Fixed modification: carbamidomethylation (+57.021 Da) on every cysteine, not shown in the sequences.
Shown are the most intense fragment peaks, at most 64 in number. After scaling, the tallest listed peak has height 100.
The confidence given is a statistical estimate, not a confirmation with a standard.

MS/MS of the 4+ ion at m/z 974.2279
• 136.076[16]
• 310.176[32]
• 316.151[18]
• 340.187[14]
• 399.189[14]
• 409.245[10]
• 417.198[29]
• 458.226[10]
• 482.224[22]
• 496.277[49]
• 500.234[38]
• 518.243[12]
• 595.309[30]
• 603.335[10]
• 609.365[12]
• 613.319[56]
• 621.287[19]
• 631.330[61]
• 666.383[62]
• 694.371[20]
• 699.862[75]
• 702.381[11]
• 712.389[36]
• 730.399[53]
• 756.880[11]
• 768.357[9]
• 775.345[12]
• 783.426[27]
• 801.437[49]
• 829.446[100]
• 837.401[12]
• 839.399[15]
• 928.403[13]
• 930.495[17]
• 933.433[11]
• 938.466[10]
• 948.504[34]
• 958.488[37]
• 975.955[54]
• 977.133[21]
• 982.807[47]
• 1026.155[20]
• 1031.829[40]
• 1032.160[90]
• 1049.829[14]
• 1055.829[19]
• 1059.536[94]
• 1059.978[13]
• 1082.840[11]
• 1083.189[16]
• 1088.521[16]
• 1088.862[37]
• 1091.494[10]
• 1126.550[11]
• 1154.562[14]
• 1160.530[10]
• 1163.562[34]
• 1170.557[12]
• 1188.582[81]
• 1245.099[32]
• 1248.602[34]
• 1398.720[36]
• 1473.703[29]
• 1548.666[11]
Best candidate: SDLTTLVAFPSSSVYPTKDEENNPLETEYGLSVYK
Conf.: 0.99
Molecular formula: C174H265N39O62
Monoisotopic mass: 3892.8782 Da
Cleavages seen: 20 of 34
Fragment assignments: 136.076 is imm(Y); 310.176 is y2; 316.151 is b3; 340.187 is int. PLE; 399.189 is b4-H2O; 409.245 is y3; 417.198 is b4; 458.226 is int. PSSSV; 496.277 is y4; 500.234 is b5-H2O; 518.243 is b5; 603.335 is a6; 609.365 is y5; 613.319 is b6-H2O; 621.287 is int. PSSSVY; 631.330 is b6; 666.383 is y6; 699.862 is y12^2; 712.389 is b7-H2O; 730.399 is b7; 756.880 is y13^2; 783.426 is b8-H2O; 801.437 is b8; 829.446 is y7; 930.495 is b9-H2O; 948.504 is b9; 958.488 is y8; 982.807 is y26^3; 1031.829 is y27^3; 1032.160 is y27^3 iso1; 1059.536 is y9; 1088.521 is y29^3; 1088.862 is y29^3 iso1; 1154.562 is y20-H2O^2; 1163.562 is y20^2; 1188.582 is y10; 1245.099 is y21^2; 1248.602 is b23^2; 1398.720 is y12; 1473.703 is y26^2

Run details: The sample material stems from Homo sapiens. Fragmentation method: HCD.